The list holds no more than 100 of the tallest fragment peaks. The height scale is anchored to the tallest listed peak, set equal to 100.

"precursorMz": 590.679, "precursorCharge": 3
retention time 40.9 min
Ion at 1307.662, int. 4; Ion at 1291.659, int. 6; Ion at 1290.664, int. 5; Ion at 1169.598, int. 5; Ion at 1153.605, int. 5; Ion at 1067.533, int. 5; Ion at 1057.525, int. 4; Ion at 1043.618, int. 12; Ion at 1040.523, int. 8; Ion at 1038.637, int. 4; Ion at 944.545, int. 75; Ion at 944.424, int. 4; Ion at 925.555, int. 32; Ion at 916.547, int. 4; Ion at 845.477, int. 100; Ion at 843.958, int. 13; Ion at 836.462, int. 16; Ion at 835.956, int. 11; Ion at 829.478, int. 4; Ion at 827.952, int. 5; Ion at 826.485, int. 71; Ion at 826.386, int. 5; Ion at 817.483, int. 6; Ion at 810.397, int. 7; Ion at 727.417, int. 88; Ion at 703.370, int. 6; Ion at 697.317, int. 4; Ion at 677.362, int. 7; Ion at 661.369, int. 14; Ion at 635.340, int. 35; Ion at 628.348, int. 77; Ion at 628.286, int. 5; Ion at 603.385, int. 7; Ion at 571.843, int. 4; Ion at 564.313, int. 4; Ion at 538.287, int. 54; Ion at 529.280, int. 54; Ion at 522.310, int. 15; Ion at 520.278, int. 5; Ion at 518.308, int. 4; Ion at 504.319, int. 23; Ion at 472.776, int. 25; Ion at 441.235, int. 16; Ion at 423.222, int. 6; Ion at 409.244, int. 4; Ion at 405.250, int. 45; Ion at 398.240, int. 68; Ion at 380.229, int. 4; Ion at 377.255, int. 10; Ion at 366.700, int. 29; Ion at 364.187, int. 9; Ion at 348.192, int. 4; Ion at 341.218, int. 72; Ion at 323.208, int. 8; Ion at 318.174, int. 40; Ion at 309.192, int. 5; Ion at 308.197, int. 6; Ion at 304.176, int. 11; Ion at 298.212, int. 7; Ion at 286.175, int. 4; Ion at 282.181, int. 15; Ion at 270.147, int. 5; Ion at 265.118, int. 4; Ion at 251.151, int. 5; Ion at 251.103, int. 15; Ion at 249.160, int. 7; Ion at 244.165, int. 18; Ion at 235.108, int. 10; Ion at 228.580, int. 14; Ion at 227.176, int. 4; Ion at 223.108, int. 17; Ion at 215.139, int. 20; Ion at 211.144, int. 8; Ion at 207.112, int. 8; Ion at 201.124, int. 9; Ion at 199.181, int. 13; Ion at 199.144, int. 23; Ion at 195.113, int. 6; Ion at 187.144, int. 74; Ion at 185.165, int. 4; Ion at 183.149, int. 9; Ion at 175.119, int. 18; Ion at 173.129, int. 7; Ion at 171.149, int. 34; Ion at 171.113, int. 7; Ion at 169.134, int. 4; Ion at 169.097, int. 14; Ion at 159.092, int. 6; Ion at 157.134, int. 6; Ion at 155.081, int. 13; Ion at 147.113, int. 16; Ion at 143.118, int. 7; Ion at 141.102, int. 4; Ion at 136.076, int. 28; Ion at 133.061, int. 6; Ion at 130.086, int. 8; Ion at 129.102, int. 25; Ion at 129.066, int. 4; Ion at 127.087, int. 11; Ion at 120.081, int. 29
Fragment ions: 147.113 is y1 +K, 244.165 is y2 +P, 341.218 is y3 +P, 171.113 is y3 2+, 398.240 is y4 +G, 529.280 is y5 +M, 628.348 is y6 +V, 727.417 is y7 +V, 826.485 is y8 +V, 925.555 is y9 +V, 1038.637 is y10 +I, 441.235 is b4, 538.287 is b5 +P, 635.340 is b6 +P, 845.477 is b8 +PI, 944.545 is b9 +V, 1043.618 is b10 +V, 129.102 is y1-H2O, 130.086 is y1-NH3, 323.208 is y3-H2O, 380.229 is y4-H2O, 423.222 is b4-H2O, 520.278 is b5-H2O, 817.483 is a8, 916.547 is a9, 127.087 is int. GP-CO, 155.081 is int. GP, 171.149 is int. VV-CO, 183.149 is int. PL-CO, 195.113 is int. PP, 199.144 is int. VV, 211.144 is int. PL, 298.212 is int. VVV, 308.197 is int. PPI, 405.250 is int. PPPI, 504.319 is int. PPPIV, 603.385 is int. PPPIVV
Putative peptide: TPLEPPPIVVVVMGPPK (prob. 95%)
Molecular formula: C84H140N18O21S; Theoretical neutral mass: 1769.0161 Da; Bonds covered: 13 of 16; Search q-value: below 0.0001; Protein match: Ribosome biogenesis protein BMS1 homolog (BMS1, Q14692); Residues: 76-92; Organism: Homo sapiens; Measured neutral mass: 1769.015 Da; Residues whose order the peaks leave open: T1-E4

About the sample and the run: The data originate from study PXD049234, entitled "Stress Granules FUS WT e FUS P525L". Sample origin: Homo sapiens. The sample: material: stress granule immunoprecipitate; genotype: FUS P525L; treatment: anti-GFP pull-down (GFP-G3BP1); stress: sodium arsenite 0.5 mM. The proteins were cleaved with trypsin. Instrument: Orbitrap Exploris 480 (fragmentation by HCD).